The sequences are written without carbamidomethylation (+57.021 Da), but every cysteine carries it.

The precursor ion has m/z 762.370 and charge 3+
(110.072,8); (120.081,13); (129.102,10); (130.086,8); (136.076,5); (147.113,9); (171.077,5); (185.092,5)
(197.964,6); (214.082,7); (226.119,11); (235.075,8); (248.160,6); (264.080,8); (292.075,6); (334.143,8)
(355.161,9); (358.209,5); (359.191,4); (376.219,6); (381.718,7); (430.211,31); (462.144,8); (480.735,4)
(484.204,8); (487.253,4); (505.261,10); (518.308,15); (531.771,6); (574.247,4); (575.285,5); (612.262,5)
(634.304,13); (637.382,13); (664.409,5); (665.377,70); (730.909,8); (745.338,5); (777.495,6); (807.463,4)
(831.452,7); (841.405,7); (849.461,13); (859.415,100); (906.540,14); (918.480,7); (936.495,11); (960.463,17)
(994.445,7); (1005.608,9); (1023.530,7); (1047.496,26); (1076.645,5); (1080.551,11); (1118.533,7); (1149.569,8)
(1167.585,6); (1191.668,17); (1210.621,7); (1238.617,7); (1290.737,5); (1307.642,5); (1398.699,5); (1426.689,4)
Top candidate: TRLFFPSSSGSASTPQEEQTK
P(correct): 0.99
Theoretical neutral mass: 2284.0972 Da
Share of listed intensity explained: 78%
Bonds covered: 16 of 20
Neutral mass: 2284.088 Da
Residues the ladder does not order: T1-F4, P15-Q16
What each peak is:
120.081: Imm-F
129.102: y(1)-H2O
130.086: y(1)-NH3
147.113: y(1)
185.092: internal PS
226.119: internal PQ
248.160: y(2)
355.161: internal PQE
358.209: y(3)-H2O
359.191: y(3)-NH3
376.219: y(3)
381.718: b(6)²⁺
430.211: y(7)²⁺
480.735: y(8)²⁺
484.204: internal PQEE
487.253: y(4)-H2O
505.261: y(4)
518.308: b(4)
531.771: b(10)-H2O²⁺
575.285: b(11)-H2O²⁺
612.262: internal PQEEQ
634.304: y(5)
637.382: a(5)
665.377: b(5)
745.338: y(6)-NH3
831.452: b(7)-H2O
841.405: y(7)-H2O
849.461: b(7)
859.415: y(7)
918.480: b(8)-H2O
936.495: b(8)
960.463: y(8)
1023.530: b(9)
1047.496: y(9)
1080.551: b(10)
1118.533: y(10)
1149.569: b(11)-H2O
1167.585: b(11)
1210.621: a(12)
1238.617: b(12)
1307.642: b(13)-H2O
1398.699: a(14)
1426.689: b(14)

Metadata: Material from Homo sapiens was analysed. Experimental condition: strain: HEK293; material: cells; extract: total proteome; method: SILAC labelling; fraction: 10. The enzyme used for digestion was trypsin. Frag. method: HCD.